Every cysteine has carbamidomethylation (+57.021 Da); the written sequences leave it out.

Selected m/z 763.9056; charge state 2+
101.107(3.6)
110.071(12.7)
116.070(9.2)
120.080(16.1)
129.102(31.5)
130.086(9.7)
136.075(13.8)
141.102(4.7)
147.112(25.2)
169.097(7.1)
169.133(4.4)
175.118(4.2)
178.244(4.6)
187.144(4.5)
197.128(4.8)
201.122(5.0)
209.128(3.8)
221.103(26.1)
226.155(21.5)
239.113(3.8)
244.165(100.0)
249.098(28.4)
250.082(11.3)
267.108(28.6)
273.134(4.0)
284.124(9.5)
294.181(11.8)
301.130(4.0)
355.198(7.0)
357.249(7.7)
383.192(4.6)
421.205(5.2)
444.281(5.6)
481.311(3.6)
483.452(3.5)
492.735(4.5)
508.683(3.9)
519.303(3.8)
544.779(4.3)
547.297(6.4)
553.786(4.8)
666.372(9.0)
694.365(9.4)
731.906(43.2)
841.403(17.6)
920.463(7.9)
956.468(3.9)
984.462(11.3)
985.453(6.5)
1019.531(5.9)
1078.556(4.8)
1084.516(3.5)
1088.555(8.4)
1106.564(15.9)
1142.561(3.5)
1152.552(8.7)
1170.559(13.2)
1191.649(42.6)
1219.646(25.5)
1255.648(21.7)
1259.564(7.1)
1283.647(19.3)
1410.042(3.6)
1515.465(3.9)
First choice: RYNLFM[Oxidation]E[Methyl]VSLPK (0.90)
Elemental formula: C70H111N17O19S
Mass error: +0.2 ppm
Cleavages seen: 8 of 11
From protein: Uncharacterized protein (D2S45_08485, A0A3R8HI37)
Position in protein: 109-120
Fragment annotation:
101.107(3.6) <Imm-K>
110.071(12.7) <unknown>
116.070(9.2) <unknown>
120.080(16.1) <Imm-F>
129.102(31.5) <y1-H2O>
130.086(9.7) <y1-NH3>
136.075(13.8) <Imm-Y>
141.102(4.7) <unknown>
147.112(25.2) <y1>
169.097(7.1) <unknown>
169.133(4.4) <unknown>
175.118(4.2) <unknown>
178.244(4.6) <unknown>
187.144(4.5) <unknown>
197.128(4.8) <unknown>
201.122(5.0) <unknown>
209.128(3.8) <unknown>
221.103(26.1) <unknown>
226.155(21.5) <y2-H2O>
239.113(3.8) <unknown>
244.165(100.0) <y2>
249.098(28.4) <unknown>
250.082(11.3) <unknown>
267.108(28.6) <unknown>
273.134(4.0) <unknown>
284.124(9.5) <unknown>
294.181(11.8) <unknown>
301.130(4.0) <unknown>
355.198(7.0) <unknown>
357.249(7.7) <y3>
383.192(4.6) <unknown>
421.205(5.2) <b6²⁺>
444.281(5.6) <y4>
481.311(3.6) <unknown>
483.452(3.5) <unknown>
492.735(4.5) <b7²⁺>
508.683(3.9) <unknown>
519.303(3.8) <a4>
544.779(4.3) <unknown>
547.297(6.4) <b4>
553.786(4.8) <unknown>
666.372(9.0) <a5>
694.365(9.4) <b5>
731.906(43.2) <precursor-CH4SO²⁺>
841.403(17.6) <b6>
920.463(7.9) <b7-CH4SO>
956.468(3.9) <a7>
984.462(11.3) <b7>
985.453(6.5) <unknown>
1019.531(5.9) <b8-CH4SO>
1078.556(4.8) <unknown>
1084.516(3.5) <unknown>
1088.555(8.4) <unknown>
1106.564(15.9) <b9-CH4SO>
1142.561(3.5) <a9>
1152.552(8.7) <b9-H2O>
1170.559(13.2) <b9>
1191.649(42.6) <unknown>
1219.646(25.5) <b10-CH4SO>
1255.648(21.7) <a10>
1259.564(7.1) <unknown>
1283.647(19.3) <b10>
1410.042(3.6) <unknown>
1515.465(3.9) <unknown>

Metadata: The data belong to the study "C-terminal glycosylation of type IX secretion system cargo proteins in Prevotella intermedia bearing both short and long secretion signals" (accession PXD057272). The sample was prepared from Prevotella intermedia ATCC 25611 = DSM 20706. The sample: strain: ATCC 25611; medium: brain-heart infusion and tryptic soy broth with hemin, vitamin K and cysteine; time: 24 h growth. Proteins were cut into peptides with trypsin. The instrument in this experiment was Orbitrap Fusion Lumos.